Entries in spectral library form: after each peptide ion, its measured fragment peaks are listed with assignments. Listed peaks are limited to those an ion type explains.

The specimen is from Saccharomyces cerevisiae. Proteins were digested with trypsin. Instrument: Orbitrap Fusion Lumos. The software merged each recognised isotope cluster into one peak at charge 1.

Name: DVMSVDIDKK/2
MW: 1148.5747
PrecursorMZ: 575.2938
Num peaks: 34
187.108 90 a2
191.085 3 int(MS-CO)
201.070 2 int(MS-H2O)
215.103 40 b2
219.080 6 int(MS)
229.119 1 int(DI)
244.130 5 int(DK)
275.208 22 y2
302.135 8 int(SVD)
318.148 2 a3
328.134 1 b3-H2O
344.146 2 int(DID)
346.144 7 b3
357.214 1 int(IDK)
372.226 1 y3-H2O
390.236 10 y3
402.728 2 y7²⁺
415.166 6 b4-H2O
415.219 4 int(SVDI)
433.176 10 b4
443.216 4 int(VDID)
459.241 2 y8-H2O²⁺
503.320 14 y4
514.235 1 b5-H2O
517.784 2 y9²⁺
600.337 2 y5-H2O
601.322 1 y5-NH3
618.347 22 y5
717.415 23 y6
786.437 4 y7-H2O
804.447 81 y7
917.478 6 y8-H2O
935.488 100 y8
1149.586 14 p
Probability correct: 99%

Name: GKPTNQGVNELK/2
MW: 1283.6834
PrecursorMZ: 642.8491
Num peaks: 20
186.124 9 b2
199.108 2 int(PT)
216.099 1 int(TN)
244.093 2 int(NE)
260.197 5 y2
503.286 3 y4
541.287 3 y10-H2O²⁺
541.780 3 y10-NH3²⁺
614.338 2 y11²⁺
633.843 3 p-H2O²⁺
634.337 3 p-NH3²⁺
659.375 7 y6
787.431 2 y7
884.445 2 y8-NH3
901.475 9 y8
1002.525 8 y9
1025.504 3 b10
1099.576 100 y10
1138.581 3 b11
1284.692 57 p
Probability correct: 99%

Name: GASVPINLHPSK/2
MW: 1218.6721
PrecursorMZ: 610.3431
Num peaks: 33
183.149 4 int(PI-CO)
187.108 1 int(SV)
197.129 1 int(VP)
198.088 15 b3-H2O
200.140 4 int(IN-CO)
211.144 2 int(PI)
216.098 16 b3
228.135 2 int(IN)
234.145 2 y2
235.120 3 int(HP)
287.172 5 a4
297.156 13 b4-H2O
313.188 1 y3-H2O
315.167 2 b4
325.188 5 int(PIN)
331.198 10 y3
365.194 3 int(NLH)
438.272 6 int(PINL)
444.260 2 y8-H2O²⁺
450.246 4 y4-H2O
468.257 5 y4
478.277 1 int(INLH)
502.799 2 y9²⁺
575.331 26 int(PINLH)
581.342 2 y5
672.382 1 int(PINLHP)
695.384 10 y6
808.468 6 y7
887.510 2 y8-H2O
888.498 2 y8-NH3
889.489 1 b9
905.521 100 y8
1091.613 2 y10
Probability correct: 99%

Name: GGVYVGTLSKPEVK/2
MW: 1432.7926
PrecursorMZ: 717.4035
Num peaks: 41
186.124 2 a3
214.119 25 b3
216.135 6 int(SK)
227.103 3 int(PE)
235.144 13 int(VY-CO)
246.182 10 y2
258.145 2 int(VGT)
263.139 6 int(VY)
313.188 4 int(SKP)
320.161 2 int(GVY)
326.171 5 int(PEV)
329.219 1 int(LSK)
349.188 17 a4
359.193 3 int(GTLS)
377.183 21 b4
448.256 9 a5
454.267 3 y4-H2O
470.778 2 y9-H2O²⁺
472.278 38 y4
476.251 5 b5
520.312 1 y10-H2O²⁺
582.362 1 y5-H2O
600.373 6 y5
616.310 2 b7-H2O
634.319 1 b7
660.382 1 y12²⁺
687.405 16 y6
729.396 2 b8-H2O
800.489 11 y7
816.426 1 b9-H2O
883.525 1 y8-H2O
901.537 14 y8
940.548 11 y9-H2O
958.558 100 y9
1039.616 4 y10-H2O
1057.627 41 y10
1188.628 2 b12
1202.680 4 y11-H2O
1220.691 23 y11
1287.696 1 b13
1433.802 23 p
Probability correct: 99%